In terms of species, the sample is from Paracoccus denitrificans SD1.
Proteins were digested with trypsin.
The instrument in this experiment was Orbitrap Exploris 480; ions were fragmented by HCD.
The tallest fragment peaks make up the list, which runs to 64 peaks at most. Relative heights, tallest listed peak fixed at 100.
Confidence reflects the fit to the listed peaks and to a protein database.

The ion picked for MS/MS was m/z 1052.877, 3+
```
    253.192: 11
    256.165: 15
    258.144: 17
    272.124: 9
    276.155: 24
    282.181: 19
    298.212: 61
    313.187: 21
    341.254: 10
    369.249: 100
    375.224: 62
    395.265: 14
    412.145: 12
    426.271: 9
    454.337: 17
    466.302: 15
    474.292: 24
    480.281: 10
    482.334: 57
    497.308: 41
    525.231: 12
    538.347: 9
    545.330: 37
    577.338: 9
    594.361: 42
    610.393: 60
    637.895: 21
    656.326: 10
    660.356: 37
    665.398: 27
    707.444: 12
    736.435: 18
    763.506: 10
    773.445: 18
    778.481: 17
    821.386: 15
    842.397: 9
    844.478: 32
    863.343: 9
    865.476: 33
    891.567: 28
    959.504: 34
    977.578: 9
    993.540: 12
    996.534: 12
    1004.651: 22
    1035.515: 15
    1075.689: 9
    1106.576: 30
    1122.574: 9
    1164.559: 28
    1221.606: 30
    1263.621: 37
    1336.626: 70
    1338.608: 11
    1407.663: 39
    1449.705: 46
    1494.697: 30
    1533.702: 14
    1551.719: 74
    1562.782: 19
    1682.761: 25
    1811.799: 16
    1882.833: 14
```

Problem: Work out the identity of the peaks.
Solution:
- y(2), 276.155
- y(3), 375.224
- y(4), 474.292
- y(5), 545.330
- y(6), 660.356
- y(7), 773.445
- y(8), 844.478
- y(9), 959.504
- y(10), 1106.576
- y(11), 1221.606
- y(12), 1336.626
- y(13), 1407.663
- y(14), 1494.697
- y(15), 1551.719
- y(16), 1682.761
- y(17), 1811.799
- y(18), 1882.833
- b(3), 298.212
- b(4), 369.249
- b(5), 482.334
- b(6), 610.393
- b(7), 707.444
- b(8), 778.481
- b(9), 891.567
- b(10), 1004.651
- b(11), 1075.689
- y(2)-H2O, 258.144
- y(15)-H2O, 1533.702
- a(4), 341.254
- a(5), 454.337
- internal-AAE, 272.124
- internal-PAL, 282.181
- internal-ALQ, 313.187
- internal-PALI, 395.265
- internal-IALQ, 426.271
- internal-PALIA, 466.302
- internal-PALIAQ, 594.361

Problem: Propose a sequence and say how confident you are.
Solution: ALIALQPALIAQAAEMGSADDFDALDAVVEK (confidence 99%)

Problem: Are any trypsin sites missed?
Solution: The peptide contains none.

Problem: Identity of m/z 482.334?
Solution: The ion b(5) accounts for m/z 482.334: the first 5 residues (ALIAL), charge 1+.

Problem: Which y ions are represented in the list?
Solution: y2, y3, y4, y5, y6, y7, y8, y9, y10, y11, y12, y13, y14, y15, y16, y17 and y18.